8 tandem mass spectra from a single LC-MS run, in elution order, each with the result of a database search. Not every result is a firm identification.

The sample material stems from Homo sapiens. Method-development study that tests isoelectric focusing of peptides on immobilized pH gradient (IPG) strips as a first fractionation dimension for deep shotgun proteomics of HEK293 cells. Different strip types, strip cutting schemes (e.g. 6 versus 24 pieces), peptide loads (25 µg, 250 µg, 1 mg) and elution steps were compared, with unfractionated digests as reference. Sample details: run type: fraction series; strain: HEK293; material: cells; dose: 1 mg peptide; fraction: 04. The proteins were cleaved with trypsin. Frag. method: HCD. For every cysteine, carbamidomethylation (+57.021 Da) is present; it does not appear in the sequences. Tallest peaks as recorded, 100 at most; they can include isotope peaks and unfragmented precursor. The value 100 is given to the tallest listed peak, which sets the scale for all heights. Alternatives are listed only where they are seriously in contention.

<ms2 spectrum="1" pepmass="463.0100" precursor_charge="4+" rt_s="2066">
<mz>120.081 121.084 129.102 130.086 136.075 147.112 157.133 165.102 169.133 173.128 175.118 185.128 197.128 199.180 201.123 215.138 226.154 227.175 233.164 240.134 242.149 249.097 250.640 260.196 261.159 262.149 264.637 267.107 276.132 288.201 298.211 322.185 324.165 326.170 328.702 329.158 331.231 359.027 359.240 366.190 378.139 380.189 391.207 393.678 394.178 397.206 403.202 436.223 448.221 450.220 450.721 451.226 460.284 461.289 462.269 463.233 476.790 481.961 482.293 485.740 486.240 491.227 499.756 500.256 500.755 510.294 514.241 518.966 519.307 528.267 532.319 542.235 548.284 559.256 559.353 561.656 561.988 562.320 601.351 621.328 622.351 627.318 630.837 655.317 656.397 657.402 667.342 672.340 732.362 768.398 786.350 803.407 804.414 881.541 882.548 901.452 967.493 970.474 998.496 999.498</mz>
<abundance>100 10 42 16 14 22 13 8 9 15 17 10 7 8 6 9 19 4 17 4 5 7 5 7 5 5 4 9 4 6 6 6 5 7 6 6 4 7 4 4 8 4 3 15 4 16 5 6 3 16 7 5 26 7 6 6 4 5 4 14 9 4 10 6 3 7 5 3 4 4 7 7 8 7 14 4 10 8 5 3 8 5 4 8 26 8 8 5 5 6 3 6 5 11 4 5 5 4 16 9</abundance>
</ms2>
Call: FQEHIIQAPKPVEAIK at M+1
Confidence: low
Other candidates: FQEHIIQ(+0.98)APKPVEAIK, low
Protein match: Cysteine and histidine-rich domain-containing protein 1 (CHORDC1, Q9UHD1)
Precursor neutral mass: 1848.011 Da (M+1 peak)
Explained peaks under the best match: 120.081 = imm. F; 129.102 = y1-H2O; 656.397 = y6; 460.284 = y4; 147.112 = y1; 130.086 = y1-NH3; 397.206 = int PVEA; 559.353 = y5; 881.541 = y8; 121.084 = imm. F iso1; 657.402 = y6 iso1; 622.351 = int PKPVEA; 655.317 = b5; 260.196 = y2; 326.170 = int PVE; 532.319 = y10-NH3²⁺; 542.235 = b4; 461.289 = y4 iso1; 328.702 = y6²⁺; 768.398 = b6; 514.241 = a4; 481.961 = y13³⁺; 627.318 = a5; 967.493 = b8; 482.293 = y13³⁺ iso1; 882.548 = y8 iso1; 276.132 = b2; 331.231 = y3; 380.189 = int EHI; 476.790 = y9²⁺

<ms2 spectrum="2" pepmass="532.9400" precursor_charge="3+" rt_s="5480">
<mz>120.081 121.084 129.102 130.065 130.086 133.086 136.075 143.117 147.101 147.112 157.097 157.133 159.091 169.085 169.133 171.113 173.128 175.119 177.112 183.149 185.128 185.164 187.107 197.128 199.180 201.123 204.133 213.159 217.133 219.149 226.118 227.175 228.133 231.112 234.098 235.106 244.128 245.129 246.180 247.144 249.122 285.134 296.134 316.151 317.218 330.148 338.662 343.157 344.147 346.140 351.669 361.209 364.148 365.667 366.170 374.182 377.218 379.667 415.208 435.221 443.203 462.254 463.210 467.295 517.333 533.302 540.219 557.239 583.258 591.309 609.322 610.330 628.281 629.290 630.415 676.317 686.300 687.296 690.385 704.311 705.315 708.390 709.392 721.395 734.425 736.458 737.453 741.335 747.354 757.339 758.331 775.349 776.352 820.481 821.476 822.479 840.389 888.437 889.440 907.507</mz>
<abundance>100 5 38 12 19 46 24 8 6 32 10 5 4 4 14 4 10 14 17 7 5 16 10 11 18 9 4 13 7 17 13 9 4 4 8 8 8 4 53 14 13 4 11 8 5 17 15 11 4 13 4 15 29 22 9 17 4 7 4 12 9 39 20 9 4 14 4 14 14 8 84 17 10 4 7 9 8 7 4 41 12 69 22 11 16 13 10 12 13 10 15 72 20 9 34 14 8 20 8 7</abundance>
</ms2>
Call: GTHFNFAIVFTDVK at M+1
Confidence: fairly high
Other candidates: n/a
Modified residues: none
Backbone bonds with an ion: 11 of 13
Protein match: Histone deacetylase complex subunit SAP18 (SAP18, O00422)
Precursor neutral mass: 1595.798 Da (M+1 peak)
Explained peaks: 120.081 = imm. F; 609.322 = y5; 775.349 = b7; 708.390 = y6; 246.180 = y2; 704.311 = b6; 462.254 = y4; 129.102 = y1-H2O; 821.476 = y7; 147.112 = y1; 364.148 = int FTD; 709.392 = y6 iso1; 776.352 = b7 iso1; 888.437 = b8; 130.086 = y1-NH3; 610.330 = y5 iso1; 219.149 = int VF-CO; 185.164 = int IV-CO; 361.209 = y3; 557.239 = b5; 822.479 = y7 iso1; 247.144 = int VF; 249.122 = int FT; 346.140 = int FTD-H2O; 747.354 = a7; 213.159 = int IV; 705.315 = b6 iso1; 296.134 = b3; 757.339 = b7-H2O; 676.317 = a6; 443.203 = b4; 591.309 = y5-H2O; 686.300 = b6-H2O; 889.440 = b8 iso1; 316.151 = int TDV; 379.667 = b7-NH3²⁺; 157.133 = int AI-CO; 121.084 = imm. F iso1; 185.128 = int AI; 285.134 = int HF; 415.208 = a4; 690.385 = y6-H2O; 231.112 = int FT-H2O; 344.147 = b6-NH3²⁺; 540.219 = b5-NH3

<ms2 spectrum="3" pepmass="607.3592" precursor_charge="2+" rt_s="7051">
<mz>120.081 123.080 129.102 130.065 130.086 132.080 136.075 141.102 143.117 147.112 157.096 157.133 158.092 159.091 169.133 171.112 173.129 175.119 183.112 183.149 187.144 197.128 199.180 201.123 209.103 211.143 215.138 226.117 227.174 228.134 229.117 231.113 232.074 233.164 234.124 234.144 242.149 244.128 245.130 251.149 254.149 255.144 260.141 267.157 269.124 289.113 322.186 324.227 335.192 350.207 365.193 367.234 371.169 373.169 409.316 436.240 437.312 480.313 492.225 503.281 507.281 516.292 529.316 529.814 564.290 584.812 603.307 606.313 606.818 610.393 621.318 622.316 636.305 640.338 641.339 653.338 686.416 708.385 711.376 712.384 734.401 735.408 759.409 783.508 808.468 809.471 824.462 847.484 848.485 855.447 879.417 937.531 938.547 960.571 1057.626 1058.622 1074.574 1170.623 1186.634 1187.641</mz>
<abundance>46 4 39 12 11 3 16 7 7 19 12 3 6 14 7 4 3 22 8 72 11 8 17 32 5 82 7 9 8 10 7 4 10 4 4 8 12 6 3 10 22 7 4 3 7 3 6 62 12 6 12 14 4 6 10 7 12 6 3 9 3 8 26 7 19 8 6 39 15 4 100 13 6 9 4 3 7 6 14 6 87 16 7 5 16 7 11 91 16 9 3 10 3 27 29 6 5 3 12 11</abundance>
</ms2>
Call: (+43.01)-IPLLIGGATTSK
Confidence: high
Other candidates: n/a
Modified residues: carbamylation on the N-terminus
Backbone bonds with an ion: 11 of 11
Protein match: Methionine synthase (MTR, Q99707)
Precursor neutral mass: 1212.704 Da
Explained peaks: 621.318 = y7; 847.484 = y9; 734.401 = y8; 324.227 = int PLL; 129.102 = a1; 1057.626 = y11; 960.571 = y10; 529.316 = y11²⁺; 254.149 = b2; 564.290 = y6; 147.112 = y1; 735.408 = y8 iso1; 848.485 = y9 iso1; 367.234 = b3; 622.316 = y7 iso1; 437.312 = int PLLI; 335.192 = y3; 157.096 = b1; 130.086 = y1-NH3; 228.134 = int IGG; 234.144 = y2; 436.240 = y4; 529.814 = y11²⁺ iso1; 603.307 = y7-H2O; 1058.622 = y11 iso1; 480.313 = b4; 507.281 = y5

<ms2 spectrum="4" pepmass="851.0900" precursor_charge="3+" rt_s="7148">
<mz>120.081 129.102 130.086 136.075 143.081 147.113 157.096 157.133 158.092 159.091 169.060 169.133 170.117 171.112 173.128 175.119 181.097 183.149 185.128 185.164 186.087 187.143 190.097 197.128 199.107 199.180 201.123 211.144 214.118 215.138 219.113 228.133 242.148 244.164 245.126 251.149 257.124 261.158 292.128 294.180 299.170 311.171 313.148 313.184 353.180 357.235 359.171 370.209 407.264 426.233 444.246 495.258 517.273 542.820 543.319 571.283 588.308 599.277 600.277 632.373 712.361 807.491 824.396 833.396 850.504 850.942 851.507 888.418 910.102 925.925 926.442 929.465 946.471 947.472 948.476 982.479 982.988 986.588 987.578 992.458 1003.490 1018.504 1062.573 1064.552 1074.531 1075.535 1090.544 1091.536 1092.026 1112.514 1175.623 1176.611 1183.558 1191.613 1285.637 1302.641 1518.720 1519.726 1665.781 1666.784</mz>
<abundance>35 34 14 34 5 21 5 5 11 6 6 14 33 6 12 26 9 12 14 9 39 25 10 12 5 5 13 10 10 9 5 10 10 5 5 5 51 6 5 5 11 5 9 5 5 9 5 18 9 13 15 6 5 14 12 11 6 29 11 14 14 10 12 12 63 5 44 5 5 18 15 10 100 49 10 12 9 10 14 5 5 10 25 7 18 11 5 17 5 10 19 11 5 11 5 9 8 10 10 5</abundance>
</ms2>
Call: NAALFALGQFSEN(+0.98)LQPHISSYSR
Confidence: high
Other candidates: n/a
Modified residues: deamidation on N13
Backbone bonds with an ion: 14 of 22
Protein match: Importin-4 (IPO4, Q8TEX9)
Precursor neutral mass: 2550.248 Da
Explained peaks: 946.471 = y8; 257.124 = b3; 947.472 = y8 iso1; 186.087 = b2; 120.081 = imm. F; 136.075 = imm. Y; 599.277 = y5; 175.119 = y1; 370.209 = b4; 1074.531 = y9; 925.925 = y16²⁺; 1091.536 = y19²⁺; 712.361 = y6; 185.128 = int AL; 201.123 = int IS; 173.128 = int IS-CO; 824.396 = y14-H2O²⁺; 833.396 = y14²⁺; 982.479 = y17²⁺; 158.092 = a2; 1075.535 = y9 iso1; 600.277 = y5 iso1; 299.170 = int LGQ; 571.283 = b6-NH3; 242.148 = int LQ; 1519.726 = y13 iso1; 948.476 = y8 iso2; 1665.781 = y14; 982.988 = y17²⁺ iso1; 1302.641 = y11; 1518.720 = y13; 169.060 = b2-NH3; 171.112 = int LG; 588.308 = b6; 261.158 = int LF; 157.133 = int AL-CO; 219.113 = int FA; 251.149 = int HI; 888.418 = y15-H2O²⁺; 353.180 = b4-NH3; 1666.784 = y14 iso1; 517.273 = b5; 143.081 = int AA; 245.126 = y2-NH3

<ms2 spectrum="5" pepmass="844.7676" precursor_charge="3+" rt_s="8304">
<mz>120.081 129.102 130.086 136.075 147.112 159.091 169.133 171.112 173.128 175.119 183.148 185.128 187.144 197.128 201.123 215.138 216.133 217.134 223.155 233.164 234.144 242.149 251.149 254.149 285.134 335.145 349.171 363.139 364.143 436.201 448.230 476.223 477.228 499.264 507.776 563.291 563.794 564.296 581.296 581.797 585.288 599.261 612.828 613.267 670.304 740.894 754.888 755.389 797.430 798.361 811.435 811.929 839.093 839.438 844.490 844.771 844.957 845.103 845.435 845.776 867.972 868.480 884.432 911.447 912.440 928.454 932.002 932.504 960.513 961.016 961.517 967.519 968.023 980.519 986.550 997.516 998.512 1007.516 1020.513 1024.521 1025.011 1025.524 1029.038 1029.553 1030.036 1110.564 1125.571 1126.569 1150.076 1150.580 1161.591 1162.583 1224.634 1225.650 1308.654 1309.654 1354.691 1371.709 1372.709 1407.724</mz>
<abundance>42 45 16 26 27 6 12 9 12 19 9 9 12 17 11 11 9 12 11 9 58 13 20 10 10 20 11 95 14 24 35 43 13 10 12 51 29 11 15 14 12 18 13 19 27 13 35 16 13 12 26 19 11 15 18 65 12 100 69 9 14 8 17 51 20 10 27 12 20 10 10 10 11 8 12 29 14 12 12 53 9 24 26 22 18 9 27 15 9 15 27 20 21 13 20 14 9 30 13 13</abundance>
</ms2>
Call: (-17.03)-QNHIHGTLLQVFHLLQAYSDSK
Confidence: high
Other candidates: n/a
Modified residues: cyclisation to pyroglutamate on the N-terminus
Backbone bonds with an ion: 18 of 21
Protein match: tRNA (32-2'-O)-methyltransferase regulator THADA (THADA, Q6YHU6)
Precursor neutral mass: 2531.281 Da
Explained peaks: 845.103 = precursor³⁺ iso1; 363.139 = b3; 845.435 = precursor³⁺ iso2; 844.771 = precursor³⁺; 234.144 = y2; 1024.521 = y9; 911.447 = y8; 563.291 = b10²⁺; 129.102 = y1-H2O; 476.223 = b4; 120.081 = imm. F; 754.888 = b13²⁺; 448.230 = a4; 1371.709 = b12; 563.794 = b10²⁺ iso1; 997.516 = b9; 147.112 = y1; 670.304 = b6; 1161.591 = y10; 1125.571 = b10; 932.002 = b16²⁺; 136.075 = imm. Y; 811.435 = b14²⁺; 1029.038 = y18²⁺; 1025.524 = y9 iso1; 436.201 = y4; 1224.634 = b11; 1308.654 = y11; 251.149 = int HI; 335.145 = a3; 960.513 = y17²⁺; 811.929 = b14²⁺ iso1; 599.261 = y5; 884.432 = b8; 197.128 = int TL-H2O; 130.086 = y1-NH3; 755.389 = b13²⁺ iso1; 581.296 = y10²⁺; 1126.569 = b10 iso1; 1150.580 = b20²⁺ iso1; 998.512 = b9 iso1; 867.972 = b15²⁺; 581.797 = y10²⁺ iso1; 364.143 = b3 iso1; 1309.654 = y11 iso1; 1372.709 = b12 iso1; 612.828 = b11²⁺; 242.149 = int LQ; 477.228 = b4 iso1; 1407.724 = y12; 798.361 = y7; 932.504 = b16²⁺ iso1; 187.144 = int TL-CO; 215.138 = int TL; 839.093 = precursor-NH3³⁺; 968.023 = b17²⁺ iso1; 564.296 = b10²⁺ iso2; 223.155 = int HI-CO; 349.171 = y3; 499.264 = b9²⁺; 285.134 = int FH; 961.517 = y17²⁺ iso2; 967.519 = b17²⁺; 961.016 = y17²⁺ iso1; 845.776 = precursor³⁺ iso3; 216.133 = y2-H2O; 1150.076 = b20²⁺; 1354.691 = b12-NH3; 868.480 = b15²⁺ iso1

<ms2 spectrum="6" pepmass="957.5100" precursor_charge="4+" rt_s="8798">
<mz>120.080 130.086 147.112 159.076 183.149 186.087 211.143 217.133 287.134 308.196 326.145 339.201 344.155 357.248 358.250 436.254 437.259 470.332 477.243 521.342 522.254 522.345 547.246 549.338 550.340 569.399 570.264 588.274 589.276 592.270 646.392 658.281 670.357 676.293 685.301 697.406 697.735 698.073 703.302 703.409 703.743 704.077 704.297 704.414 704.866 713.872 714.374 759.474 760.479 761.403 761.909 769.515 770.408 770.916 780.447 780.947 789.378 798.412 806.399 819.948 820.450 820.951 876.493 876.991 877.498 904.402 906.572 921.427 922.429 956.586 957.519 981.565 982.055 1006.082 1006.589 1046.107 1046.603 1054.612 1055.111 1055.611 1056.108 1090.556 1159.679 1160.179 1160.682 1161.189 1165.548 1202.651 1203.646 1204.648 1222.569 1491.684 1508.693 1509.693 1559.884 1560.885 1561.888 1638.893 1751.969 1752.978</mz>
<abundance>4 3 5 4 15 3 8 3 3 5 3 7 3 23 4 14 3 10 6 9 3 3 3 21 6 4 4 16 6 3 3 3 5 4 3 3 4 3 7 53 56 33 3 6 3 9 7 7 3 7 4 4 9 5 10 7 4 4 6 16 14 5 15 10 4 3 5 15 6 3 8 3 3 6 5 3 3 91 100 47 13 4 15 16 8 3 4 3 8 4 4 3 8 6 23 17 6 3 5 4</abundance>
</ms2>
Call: LSSSFGNLDPFGTGQPLPPLQIPQQTAQHSIVLPLK at M+1
Confidence: medium
Other candidates: LSSSFGNLDPFGTGQ(+0.98)PLPPLQIPQQTAQHSIVLPLK, very low
Protein match: Protein transport protein Sec31A (SEC31A, O94979)
Precursor neutral mass: 3826.011 Da (M+1 peak)
Explained peaks under the best match: 1055.111 = y19²⁺ iso1; 1054.612 = y19²⁺; 703.743 = y19³⁺ iso1; 703.409 = y19³⁺; 1055.611 = y19²⁺ iso2; 704.077 = y19³⁺ iso2; 357.248 = y3; 1559.884 = y14; 549.338 = int PPLQI; 1560.885 = y14 iso1; 588.274 = int PFGTGQ; 1160.179 = y21²⁺ iso1; 183.149 = int PL-CO; 1159.679 = y21²⁺; 921.427 = b9; 436.254 = int QPLP; 1056.108 = y19²⁺ iso3; 470.332 = y4; 780.447 = y14²⁺; 211.143 = int PL; 1160.682 = y21²⁺ iso2; 1508.693 = b15; 339.201 = int QPL; 780.947 = y14²⁺ iso1; 1006.082 = y18²⁺; 704.414 = y19³⁺ iso3; 550.340 = int PPLQI iso1; 922.429 = b9 iso1; 1561.888 = y14 iso2; 806.399 = b8; 589.276 = int PFGTGQ iso1; 1509.693 = b15 iso1; 1006.589 = y18²⁺ iso1; 308.196 = int PLP; 147.112 = y1; 906.572 = y8; 120.080 = imm. F; 769.515 = y7; 159.076 = int GT; 1165.548 = b11; 789.378 = b8-NH3; 569.399 = y5; 358.250 = y3 iso1; 676.293 = b7-NH3; 1222.569 = b12; 186.087 = int GQ; 287.134 = int TGQ; 437.259 = int QPLP iso1; 904.402 = b9-NH3; 1161.189 = y21²⁺ iso3; 646.392 = int PLPPLQ; 130.086 = y1-NH3; 344.155 = int GTGQ; 522.254 = b5

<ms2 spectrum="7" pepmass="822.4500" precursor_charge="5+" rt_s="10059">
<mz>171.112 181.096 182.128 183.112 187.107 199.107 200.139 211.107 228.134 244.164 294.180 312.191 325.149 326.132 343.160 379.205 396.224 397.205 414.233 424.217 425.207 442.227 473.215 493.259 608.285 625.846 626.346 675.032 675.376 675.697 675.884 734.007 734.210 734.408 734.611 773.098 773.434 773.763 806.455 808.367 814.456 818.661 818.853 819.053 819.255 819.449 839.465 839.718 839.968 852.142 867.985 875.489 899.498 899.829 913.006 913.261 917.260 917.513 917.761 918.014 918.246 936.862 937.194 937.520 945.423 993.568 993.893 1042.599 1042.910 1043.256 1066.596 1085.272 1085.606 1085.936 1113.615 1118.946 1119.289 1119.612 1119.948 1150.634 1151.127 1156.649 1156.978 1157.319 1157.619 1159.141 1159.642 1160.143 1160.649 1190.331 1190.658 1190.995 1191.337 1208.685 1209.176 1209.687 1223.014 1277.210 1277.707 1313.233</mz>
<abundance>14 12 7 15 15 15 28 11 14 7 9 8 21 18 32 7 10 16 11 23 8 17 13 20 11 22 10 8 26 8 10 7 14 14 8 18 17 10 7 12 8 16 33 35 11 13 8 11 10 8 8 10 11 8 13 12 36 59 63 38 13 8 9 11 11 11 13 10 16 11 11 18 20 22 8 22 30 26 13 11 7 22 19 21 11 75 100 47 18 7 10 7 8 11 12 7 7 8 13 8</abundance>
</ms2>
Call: QVDVPTLTGAFGILAAHVPTLQVLRPGLVVVHAEDGTTSK at M+1
Confidence: fairly high
Other candidates: n/a
Modified residues: none
Backbone bonds with an ion: 18 of 39
Protein match: ATP synthase F(1) complex subunit delta, mitochondrial (ATP5F1D, P30049)
Precursor neutral mass: 4107.214 Da (M+1 peak)
Explained peaks: 1159.642 = y22²⁺ iso1; 1159.141 = y22²⁺; 1160.143 = y22²⁺ iso2; 819.053 = precursor-NH3⁵⁺ iso1; 818.853 = precursor-NH3⁵⁺; 343.160 = b3; 1119.289 = y33³⁺ iso1; 200.139 = a2; 424.217 = b4-H2O; 1118.946 = y33³⁺; 1085.936 = y32³⁺ iso2; 1156.649 = y34³⁺; 325.149 = b3-H2O; 1157.319 = y34³⁺ iso2; 493.259 = y5; 1085.606 = y32³⁺ iso1; 1156.978 = y34³⁺ iso1; 1160.649 = y22²⁺ iso3; 773.098 = y22³⁺; 326.132 = b3-NH3; 1085.272 = y32³⁺; 442.227 = b4; 773.434 = y22³⁺ iso1; 818.661 = precursor-H2O⁵⁺; 199.107 = int PT; 228.134 = b2; 171.112 = int GI; 473.215 = y9²⁺; 819.449 = precursor-NH3⁵⁺ iso3; 1277.707 = y24²⁺ iso1; 181.096 = int PT-H2O; 808.367 = y8; 993.568 = y29³⁺; 945.423 = y9; 608.285 = y6; 1208.685 = y23²⁺; 937.520 = y27³⁺ iso2; 414.233 = a4; 1150.634 = y22-NH3²⁺; 819.255 = precursor-NH3⁵⁺ iso2; 211.107 = b2-NH3; 773.763 = y22³⁺ iso2; 875.489 = y25³⁺; 1190.658 = y35³⁺ iso1; 1042.599 = y30³⁺; 294.180 = int PTL-H2O; 937.194 = y27³⁺ iso1; 1277.210 = y24²⁺; 425.207 = b4-NH3; 936.862 = y27³⁺; 1191.337 = y35³⁺ iso3; 312.191 = int PTL; 1190.331 = y35³⁺; 1190.995 = y35³⁺ iso2; 379.205 = int AAHV; 1151.127 = y22-NH3²⁺ iso1

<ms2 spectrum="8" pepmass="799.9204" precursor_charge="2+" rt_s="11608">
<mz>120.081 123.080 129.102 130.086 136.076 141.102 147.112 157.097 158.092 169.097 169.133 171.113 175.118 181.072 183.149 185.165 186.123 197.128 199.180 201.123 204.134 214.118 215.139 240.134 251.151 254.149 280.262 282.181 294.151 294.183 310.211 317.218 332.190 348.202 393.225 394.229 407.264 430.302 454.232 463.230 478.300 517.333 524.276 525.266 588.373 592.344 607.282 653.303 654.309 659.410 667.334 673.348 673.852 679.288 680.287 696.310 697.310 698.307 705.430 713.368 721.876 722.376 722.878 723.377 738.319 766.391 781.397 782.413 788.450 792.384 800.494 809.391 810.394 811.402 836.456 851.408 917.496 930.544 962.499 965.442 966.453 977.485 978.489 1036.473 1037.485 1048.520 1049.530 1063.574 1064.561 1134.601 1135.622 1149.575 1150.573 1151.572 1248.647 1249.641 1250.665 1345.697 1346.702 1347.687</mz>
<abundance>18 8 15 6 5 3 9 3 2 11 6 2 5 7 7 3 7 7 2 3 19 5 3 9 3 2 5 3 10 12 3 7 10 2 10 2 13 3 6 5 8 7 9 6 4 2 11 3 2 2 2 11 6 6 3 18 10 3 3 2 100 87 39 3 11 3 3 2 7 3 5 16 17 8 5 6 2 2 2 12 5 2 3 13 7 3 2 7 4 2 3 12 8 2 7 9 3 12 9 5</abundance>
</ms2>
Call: (+43.01)-LPPVLANLMGSMGAGK
Confidence: high
Other candidates: n/a
Modified residues: carbamylation on the N-terminus
Backbone bonds with an ion: 13 of 15
Protein match: Serine/threonine-protein phosphatase 1 regulatory subunit 10 (PPP1R10, Q96QC0)
Precursor neutral mass: 1597.826 Da
Explained peaks: 721.876 = y15²⁺; 722.376 = y15²⁺ iso1; 722.878 = y15²⁺ iso2; 204.134 = y2; 129.102 = a1; 407.264 = int PPVL; 1036.473 = y11; 1345.697 = y14; 1149.575 = y12; 965.442 = y10; 738.319 = y8; 673.348 = y14²⁺; 607.282 = y7; 332.190 = y4; 1249.641 = b12-H2O; 1346.702 = y14 iso1; 147.112 = y1; 1150.573 = y12 iso1; 478.300 = int PPVLA; 197.128 = int PV; 1248.647 = y13; 186.123 = y2-H2O; 1037.485 = y11 iso1; 169.133 = int PV-CO; 851.408 = y9; 673.852 = y14²⁺ iso1; 130.086 = y1-NH3; 966.453 = y10 iso1; 463.230 = y5; 157.097 = b1; 310.211 = int PVL; 723.377 = y15²⁺ iso3; 592.344 = int PPVLAN; 1151.572 = y12 iso2; 254.149 = b2; 713.368 = y15-NH3²⁺